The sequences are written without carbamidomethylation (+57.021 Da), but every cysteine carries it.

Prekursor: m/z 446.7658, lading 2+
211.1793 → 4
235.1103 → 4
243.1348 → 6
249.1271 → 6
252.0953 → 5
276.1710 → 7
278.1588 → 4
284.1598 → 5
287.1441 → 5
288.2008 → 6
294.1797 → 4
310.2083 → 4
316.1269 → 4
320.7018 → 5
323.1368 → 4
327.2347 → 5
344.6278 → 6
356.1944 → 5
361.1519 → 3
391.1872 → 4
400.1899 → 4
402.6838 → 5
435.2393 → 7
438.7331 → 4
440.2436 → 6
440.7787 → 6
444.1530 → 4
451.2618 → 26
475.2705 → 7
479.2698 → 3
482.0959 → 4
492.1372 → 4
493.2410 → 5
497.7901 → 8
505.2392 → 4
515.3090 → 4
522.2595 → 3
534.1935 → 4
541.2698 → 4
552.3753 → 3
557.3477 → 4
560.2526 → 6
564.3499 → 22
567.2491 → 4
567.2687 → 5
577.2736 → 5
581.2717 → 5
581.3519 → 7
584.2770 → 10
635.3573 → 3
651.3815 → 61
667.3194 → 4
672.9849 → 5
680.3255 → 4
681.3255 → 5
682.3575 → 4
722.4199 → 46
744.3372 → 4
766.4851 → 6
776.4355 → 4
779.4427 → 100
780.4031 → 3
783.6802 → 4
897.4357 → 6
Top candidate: LGASIYLR - almost certain
Modifications: none
Molecular formula: C41H69N11O11
Backbone bonds with an ion: 6 of 7
Source protein: Phosphoribosylformylglycinamidine synthase subunit PurL (purL, Q9A5F0)
Position in protein: 588-595
Taxon: Caulobacter vibrioides
Precursor neutral mass: 891.517 Da
Residues the ladder does not order: L7-R8
Peaks accounted for:
ion	m/z
y2	288.2008
y3	451.2618
y4	564.3499
y5	651.3815
y6	722.4199
y7	779.4427

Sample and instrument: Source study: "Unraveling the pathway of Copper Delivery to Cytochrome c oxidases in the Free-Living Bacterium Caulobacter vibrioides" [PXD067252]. organism=Caulobacter vibrioides NA1000. Recorded for this sample: strain: NA1000; material: whole cells. Proteins were proteolysed with trypsin. Instrument for these spectra: timsTOF Pro.